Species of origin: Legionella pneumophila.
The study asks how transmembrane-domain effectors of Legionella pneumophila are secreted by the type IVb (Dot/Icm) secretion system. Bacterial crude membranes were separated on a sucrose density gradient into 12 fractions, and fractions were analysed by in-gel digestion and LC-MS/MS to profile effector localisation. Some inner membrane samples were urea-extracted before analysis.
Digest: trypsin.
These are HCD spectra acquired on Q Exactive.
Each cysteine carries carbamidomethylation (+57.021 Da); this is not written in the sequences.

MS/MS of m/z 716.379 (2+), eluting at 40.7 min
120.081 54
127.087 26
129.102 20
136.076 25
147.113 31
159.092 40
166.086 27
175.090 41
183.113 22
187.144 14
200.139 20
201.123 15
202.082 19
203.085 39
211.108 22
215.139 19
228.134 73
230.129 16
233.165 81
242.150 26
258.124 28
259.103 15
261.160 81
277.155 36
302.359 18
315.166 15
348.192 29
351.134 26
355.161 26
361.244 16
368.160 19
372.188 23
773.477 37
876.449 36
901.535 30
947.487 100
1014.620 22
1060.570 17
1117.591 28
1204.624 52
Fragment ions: 147.113 [y1]; 876.449 [y7]; 947.487 [y8]; 1060.570 [y9]; 1117.591 [y10]; 1204.624 [y11]; 228.134 [b2]; 315.166 [b3]; 372.188 [b4]; 129.102 [y1-H2O]; 211.108 [b2-NH3]; 355.161 [b4-NH3]; 200.139 [a2]; 242.150 [internal GIA]; 259.103 [internal NSG]
Peptide call: INSGIANMEELLK
How sure: very strong, 99%
Modified residues: none; Elemental formula: C61H106N16O21S; Calculated monoisotopic mass: 1430.7439 Da; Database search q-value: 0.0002; Peptide ends: one end was not made by the enzyme